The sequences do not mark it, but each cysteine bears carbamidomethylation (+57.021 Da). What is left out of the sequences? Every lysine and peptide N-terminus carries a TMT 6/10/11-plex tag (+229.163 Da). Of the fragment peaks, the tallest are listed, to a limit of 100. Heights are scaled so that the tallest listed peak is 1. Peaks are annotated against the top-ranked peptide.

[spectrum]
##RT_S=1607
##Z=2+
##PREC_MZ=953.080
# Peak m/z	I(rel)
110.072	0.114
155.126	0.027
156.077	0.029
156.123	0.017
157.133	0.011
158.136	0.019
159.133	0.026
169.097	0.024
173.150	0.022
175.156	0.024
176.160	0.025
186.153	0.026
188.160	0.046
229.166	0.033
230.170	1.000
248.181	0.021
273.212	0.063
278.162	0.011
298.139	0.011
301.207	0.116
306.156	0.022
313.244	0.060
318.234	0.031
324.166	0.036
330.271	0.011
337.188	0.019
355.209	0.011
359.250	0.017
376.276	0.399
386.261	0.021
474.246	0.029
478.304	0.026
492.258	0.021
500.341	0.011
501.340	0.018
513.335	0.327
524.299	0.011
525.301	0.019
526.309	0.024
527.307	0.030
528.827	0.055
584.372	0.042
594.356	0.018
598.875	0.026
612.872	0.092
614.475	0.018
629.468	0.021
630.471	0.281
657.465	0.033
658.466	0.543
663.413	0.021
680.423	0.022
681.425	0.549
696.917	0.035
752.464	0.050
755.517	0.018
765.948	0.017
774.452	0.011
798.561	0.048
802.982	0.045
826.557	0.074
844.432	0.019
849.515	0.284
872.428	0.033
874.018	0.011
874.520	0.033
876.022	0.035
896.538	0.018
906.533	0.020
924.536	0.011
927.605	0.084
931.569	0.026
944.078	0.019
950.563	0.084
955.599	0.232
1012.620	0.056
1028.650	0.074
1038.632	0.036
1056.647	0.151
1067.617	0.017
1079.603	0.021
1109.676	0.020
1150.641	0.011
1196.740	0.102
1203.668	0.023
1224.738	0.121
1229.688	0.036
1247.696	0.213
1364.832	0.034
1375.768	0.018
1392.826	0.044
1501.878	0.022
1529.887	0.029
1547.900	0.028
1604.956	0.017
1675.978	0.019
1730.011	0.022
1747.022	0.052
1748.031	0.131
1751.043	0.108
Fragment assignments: 230.170 cleaved tag | 681.425 y4 | 658.466 b2 | 376.276 y1 | 513.335 y2 | 849.515 y6 | 630.471 a2 | 955.599 b5 | 1247.696 y10 | 1056.647 b6 | 1224.738 b8 | 301.207 b1 | 110.072 imm H | 1196.740 a8 | 612.872 b8(2+) | 950.563 y7 | 927.605 a5 | 826.557 b4 | 1028.650 a6 | 273.212 a1 | 528.827 b6(2+) | 752.464 y5 | 798.561 a4 | 802.982 y11(2+) | 1392.826 b10 | 584.372 y3 | 1229.688 y10-H2O | 1038.632 b6-H2O | 696.917 b10(2+) | 1364.832 a10 | 474.246 internal PAPAH | 1529.887 b11 | 169.097 internal PA | 306.156 internal PAH | 663.413 y4-H2O | 1079.603 y8 | 337.188 internal PAPA | 944.078 precursor-H2O(2+) | 755.517 b3 | 359.250 y1-NH3 | 1604.956 y11 | 1150.641 y9 | 298.139 internal PAE
Top candidate: AKPAETPAPAHK
P(correct): 0.99
Modifications: only the fixed ones
Elemental formula: C78[13C]12H148N19[15N]3O22
Explained intensity: 78%
Cleavages seen: 11 of 11
Measured neutral mass: 1904.145 Da

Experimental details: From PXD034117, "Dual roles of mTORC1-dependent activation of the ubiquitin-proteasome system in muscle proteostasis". In terms of species, the sample is from Mus musculus. Sample details: material: skeletal muscle. Protein cleavage by trypsin. Run on Q Exactive HF.